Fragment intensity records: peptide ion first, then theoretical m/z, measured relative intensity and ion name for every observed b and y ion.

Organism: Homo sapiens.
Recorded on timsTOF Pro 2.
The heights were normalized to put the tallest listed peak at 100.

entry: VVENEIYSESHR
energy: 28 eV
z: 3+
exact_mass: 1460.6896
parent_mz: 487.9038
m_z: [389.678, 528.253, 571.272, 615.284, 681.818, 778.348, 891.432, 1020.474]
int: [100, 33, 52, 71, 77, 41, 50, 45]
annotation: ["y6²⁺", "y4", "b5", "y5", "y11²⁺", "y6", "y7", "y8"]

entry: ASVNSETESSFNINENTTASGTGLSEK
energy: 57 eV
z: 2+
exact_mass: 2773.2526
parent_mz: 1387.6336
m_z: [634.341, 778.394, 849.431, 950.479, 1139.485, 1165.570, 1294.612]
int: [39, 87, 47, 100, 56, 34, 83]
annotation: ["y6", "y8", "y9", "y10", "b11", "y12", "y13"]

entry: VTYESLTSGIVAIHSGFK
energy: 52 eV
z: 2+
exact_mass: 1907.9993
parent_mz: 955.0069
m_z: [438.235, 493.229, 575.294, 580.261, 688.378, 759.415, 858.483, 971.567, 1028.589, 1051.531, 1115.621, 1216.668, 1416.785, 1545.827]
int: [100, 73, 66, 9, 97, 44, 31, 60, 86, 62, 96, 48, 86, 56]
annotation: ["y4", "b4", "y5", "b5", "y6", "y7", "y8", "y9", "y10", "b10", "y11", "y12", "y14", "y15"]

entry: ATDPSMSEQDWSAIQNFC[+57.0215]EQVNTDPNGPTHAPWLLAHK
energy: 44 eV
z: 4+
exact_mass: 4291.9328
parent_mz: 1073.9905
m_z: [288.119, 581.377, 603.244, 690.276, 769.915, 819.319, 864.509, 934.974, 947.378, 984.508, 1048.537, 1062.404]
int: [56, 36, 34, 35, 52, 54, 50, 100, 38, 77, 68, 26]
annotation: ["b3", "y5", "b6", "b7", "y14²⁺", "b8", "y7", "y17²⁺", "b9", "y18²⁺", "y19²⁺", "b10"]

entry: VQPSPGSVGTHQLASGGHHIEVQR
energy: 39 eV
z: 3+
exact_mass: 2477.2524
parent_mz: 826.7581
m_z: [509.272, 595.805, 644.373, 653.325, 752.394, 781.432, 784.906, 835.430, 913.474, 956.990, 1034.028, 1047.522, 1126.070, 1303.687]
int: [26, 41, 31, 75, 38, 33, 82, 64, 47, 43, 49, 50, 100, 32]
annotation: ["b5", "y11²⁺", "y5", "b7", "b8", "y6", "y14²⁺", "y15²⁺", "y17²⁺", "y18²⁺", "y20²⁺", "b11", "y22²⁺", "y12"]

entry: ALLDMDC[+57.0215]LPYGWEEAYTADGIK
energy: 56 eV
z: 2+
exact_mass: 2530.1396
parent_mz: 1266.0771
m_z: [503.282, 604.330, 659.307, 819.338, 932.422, 1599.733]
int: [100, 60, 80, 5, 78, 64]
annotation: ["y5", "y6", "b6", "b7", "b8", "y14"]